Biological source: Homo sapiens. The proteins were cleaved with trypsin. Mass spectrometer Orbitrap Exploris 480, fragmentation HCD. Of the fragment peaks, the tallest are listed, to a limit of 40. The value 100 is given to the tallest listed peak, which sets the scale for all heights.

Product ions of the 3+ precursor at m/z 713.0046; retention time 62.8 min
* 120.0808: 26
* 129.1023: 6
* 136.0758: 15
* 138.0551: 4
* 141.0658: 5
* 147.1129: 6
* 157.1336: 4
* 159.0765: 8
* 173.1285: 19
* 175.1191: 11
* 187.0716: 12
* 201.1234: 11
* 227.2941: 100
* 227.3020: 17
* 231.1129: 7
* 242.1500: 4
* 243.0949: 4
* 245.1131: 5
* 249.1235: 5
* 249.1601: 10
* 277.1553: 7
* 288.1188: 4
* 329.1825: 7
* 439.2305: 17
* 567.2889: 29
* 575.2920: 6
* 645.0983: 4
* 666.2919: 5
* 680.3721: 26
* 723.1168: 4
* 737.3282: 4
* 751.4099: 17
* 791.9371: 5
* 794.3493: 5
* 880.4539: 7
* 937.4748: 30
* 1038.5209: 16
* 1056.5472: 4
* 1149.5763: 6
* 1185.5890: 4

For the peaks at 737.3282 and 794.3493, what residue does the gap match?
The spacing of 57.0211 matches glycine (G), whose residue mass is 57.0215.

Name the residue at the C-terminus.
Residue: arginine (R).

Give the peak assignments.
y1	175.1191
y3	439.2305
y4	567.2889
y5	680.3721
y6	751.4099
y7	880.4539
y8	937.4748
y9	1038.5209
y10	1185.5890
b2	201.1234
b3	329.1825
b5	666.2919
b6	737.3282
b7	794.3493
a2	173.1285
GT-H2O internal	141.0658
GT internal	159.0765
GE internal	187.0716
TF-H2O internal	231.1129
LQ internal	242.1500
TF internal	249.1235
TGE internal	288.1188
imm F	120.0808
imm Y	136.0758

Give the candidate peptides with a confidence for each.
SLQW[+3.9949]M[+15.9949]AGGTFTGEALQYTR
How sure: high, 90%

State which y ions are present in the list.
y1, y3, y4, y5, y6, y7, y8, y9 and y10.